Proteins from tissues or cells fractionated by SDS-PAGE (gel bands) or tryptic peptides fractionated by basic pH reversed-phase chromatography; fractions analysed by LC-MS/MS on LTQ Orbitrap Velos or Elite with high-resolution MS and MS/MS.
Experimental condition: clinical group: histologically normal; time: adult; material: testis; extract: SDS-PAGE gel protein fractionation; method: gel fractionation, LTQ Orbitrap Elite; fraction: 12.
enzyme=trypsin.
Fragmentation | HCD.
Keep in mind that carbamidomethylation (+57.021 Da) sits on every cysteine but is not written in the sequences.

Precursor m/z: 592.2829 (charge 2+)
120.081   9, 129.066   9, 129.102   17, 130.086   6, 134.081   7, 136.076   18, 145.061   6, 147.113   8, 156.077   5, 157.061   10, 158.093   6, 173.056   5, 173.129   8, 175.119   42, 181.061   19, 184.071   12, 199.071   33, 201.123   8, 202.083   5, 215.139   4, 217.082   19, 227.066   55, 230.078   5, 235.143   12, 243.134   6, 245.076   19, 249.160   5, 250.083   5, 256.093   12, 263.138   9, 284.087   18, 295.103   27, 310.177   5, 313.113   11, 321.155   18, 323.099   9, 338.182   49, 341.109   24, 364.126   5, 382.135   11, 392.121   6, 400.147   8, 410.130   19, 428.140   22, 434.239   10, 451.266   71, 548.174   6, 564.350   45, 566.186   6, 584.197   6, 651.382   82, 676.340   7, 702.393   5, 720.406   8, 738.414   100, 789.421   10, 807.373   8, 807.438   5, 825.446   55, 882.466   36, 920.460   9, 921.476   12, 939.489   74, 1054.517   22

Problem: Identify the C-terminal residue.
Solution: Arginine, R.

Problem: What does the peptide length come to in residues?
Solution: 11 residues.

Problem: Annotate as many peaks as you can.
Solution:
y1+ +R 175.119
y2+ +Y 338.182
y3+ +L 451.266
y4+ +I 564.350
y5+ +S 651.382
y6+ +S 738.414
y7+ +S 825.446
y8+ +G 882.466
y9+ +G 939.489
y10+ +N(+0.98) 1054.517
b2+ +EN(+0.98) 245.076
y1-NH3+ 158.093
y2-NH3+ 321.155
y3-NH3+ 434.239
y6-H2O+ 720.406
y7-H2O+ 807.438
y9-H2O+ 921.476
b2-H2O+ 227.066
b3-H2O+ 284.087
b4-H2O+ 341.109
b5-H2O+ 428.140
a2+ 217.082
int GS 145.061
int N(+0.98)G 173.056
int SI-CO 173.129
int GGS-H2O 184.071
int SI 201.123
int GGS 202.083
int N(+0.98)GG 230.078
immonium Y 136.076

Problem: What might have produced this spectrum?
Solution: EN(+0.98)GGSSSILYR, probability 99%

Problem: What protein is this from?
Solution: Beta-2-syntrophin (SNTB2, Q13425), residues 472 to 482.

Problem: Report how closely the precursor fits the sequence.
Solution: Calculated m/z: 592.2831; error: -0.4 ppm.